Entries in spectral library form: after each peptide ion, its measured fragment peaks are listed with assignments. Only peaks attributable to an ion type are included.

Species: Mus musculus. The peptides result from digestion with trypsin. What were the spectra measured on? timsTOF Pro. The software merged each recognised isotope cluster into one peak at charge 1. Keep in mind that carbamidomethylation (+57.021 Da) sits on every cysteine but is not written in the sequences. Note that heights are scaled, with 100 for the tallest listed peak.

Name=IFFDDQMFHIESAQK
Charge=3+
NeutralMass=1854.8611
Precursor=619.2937
#Ion m/z	intensity (%)	label
1595.719	100	y13
1448.649	60	y12
1742.799	54	y14
959.484	22	y8
812.432	21	y7
562.283	17	y5
433.245	11	y4
658.329	9	y6-NH3
233.163	8	a2
490.158	7	internal-DDQM
287.137	6	internal-SAQ
545.249	5	y5-NH3
712.318	4	b11^2+
406.720	4	y7^2+
258.143	4	y2-NH3
Estimated probability: 0.99